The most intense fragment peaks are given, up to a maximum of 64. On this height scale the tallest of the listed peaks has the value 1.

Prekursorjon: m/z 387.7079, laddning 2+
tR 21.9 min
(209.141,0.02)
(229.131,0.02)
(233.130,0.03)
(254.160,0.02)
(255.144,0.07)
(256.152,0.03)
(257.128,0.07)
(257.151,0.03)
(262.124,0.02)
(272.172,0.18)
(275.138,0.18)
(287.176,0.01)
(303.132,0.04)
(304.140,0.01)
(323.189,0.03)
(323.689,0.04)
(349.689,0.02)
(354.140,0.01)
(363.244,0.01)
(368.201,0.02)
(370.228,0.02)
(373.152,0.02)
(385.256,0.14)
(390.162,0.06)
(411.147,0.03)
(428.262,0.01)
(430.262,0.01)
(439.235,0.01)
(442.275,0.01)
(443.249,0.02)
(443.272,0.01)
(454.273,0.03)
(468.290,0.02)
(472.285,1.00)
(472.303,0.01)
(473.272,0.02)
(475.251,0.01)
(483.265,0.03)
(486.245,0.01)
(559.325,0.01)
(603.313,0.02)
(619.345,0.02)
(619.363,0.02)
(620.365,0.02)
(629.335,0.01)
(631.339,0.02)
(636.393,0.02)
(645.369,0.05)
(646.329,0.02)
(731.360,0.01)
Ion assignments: 254.16: y_2-H2O; 255.14: y_2-NH3; 272.17: y_2; 275.14: a_3; 303.13: b_3; 385.26: y_3; 390.16: b_4; 454.27: y_4-H2O; 472.29: y_4; 559.33: y_5
Leading candidate: TNSSIPR
Confidence: very likely
Competing matches: n/a
Mass error: -2.5 ppm; Cleavages seen: 4 of 6; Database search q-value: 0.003; Protein: 3',5'-cyclic-AMP phosphodiesterase 4D (PDE4D, Q08499); Position in protein: 377-383; Observed mass: 773.401 Da; Residues whose order the peaks leave open: T1-N2, P6-R7

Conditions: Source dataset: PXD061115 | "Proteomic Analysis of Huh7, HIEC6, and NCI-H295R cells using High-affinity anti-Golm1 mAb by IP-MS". Origin (species): Homo sapiens. Conditions of this sample: strain: HIEC-6; treatment: anti-Golm1 (GP73) antibody pull-down; extract: immunoprecipitation. The digestion used trypsin. Acquisition was done on Bruker Daltonics timsTOF series.